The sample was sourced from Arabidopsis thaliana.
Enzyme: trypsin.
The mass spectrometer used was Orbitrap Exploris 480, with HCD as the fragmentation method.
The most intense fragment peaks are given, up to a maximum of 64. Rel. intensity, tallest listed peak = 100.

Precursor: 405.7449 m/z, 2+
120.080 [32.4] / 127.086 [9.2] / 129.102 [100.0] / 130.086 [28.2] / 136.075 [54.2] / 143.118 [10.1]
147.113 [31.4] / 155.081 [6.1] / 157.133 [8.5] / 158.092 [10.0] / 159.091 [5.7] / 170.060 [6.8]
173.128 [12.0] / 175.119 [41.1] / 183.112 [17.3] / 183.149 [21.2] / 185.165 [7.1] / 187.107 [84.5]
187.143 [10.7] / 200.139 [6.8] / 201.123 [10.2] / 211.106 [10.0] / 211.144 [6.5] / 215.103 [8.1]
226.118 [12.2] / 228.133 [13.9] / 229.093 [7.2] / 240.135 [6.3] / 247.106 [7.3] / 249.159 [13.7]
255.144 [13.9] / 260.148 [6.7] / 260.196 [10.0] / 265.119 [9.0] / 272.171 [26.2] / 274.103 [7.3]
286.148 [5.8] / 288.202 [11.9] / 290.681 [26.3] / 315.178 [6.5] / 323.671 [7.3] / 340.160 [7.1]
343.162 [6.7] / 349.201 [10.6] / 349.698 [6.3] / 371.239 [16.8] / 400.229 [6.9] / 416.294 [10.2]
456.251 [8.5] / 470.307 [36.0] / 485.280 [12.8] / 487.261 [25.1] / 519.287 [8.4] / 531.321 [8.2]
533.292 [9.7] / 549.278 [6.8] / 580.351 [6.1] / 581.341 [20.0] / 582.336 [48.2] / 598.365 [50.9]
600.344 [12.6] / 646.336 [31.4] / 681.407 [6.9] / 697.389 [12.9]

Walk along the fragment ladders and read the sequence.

Precursor m/z 405.7449, charge 2+, neutral mass 809.475 Da.

The y ions, taken from the C-terminus, build up from water plus a proton (19.018):
y1 175.119: +156.101 = R
y3 400.229: +225.110 = a gap that could be P + Q
y4 487.261: +87.032 = S
y5 600.344: +113.083 = L/I
y6 697.389: +97.045 = P
From the last y ion to the whole peptide (MH+): 113.09 = L/I

That gives LPLS<gap 225.110>R; these steps do not settle the rest. Each L may be isoleucine.

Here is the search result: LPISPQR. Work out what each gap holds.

225.110: PQ, 225.111 by calculation
Peptide mass: 809.476 Da (calculated).

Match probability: 95%
Assignments: 158.09 y1-NH3; 175.12 y1; 183.15 a2; 211.14 b2; 286.15 y2-NH3; 349.20 y6++; 400.23 y3; 487.26 y4; 582.34 y5-H2O; 600.34 y5; 697.39 y6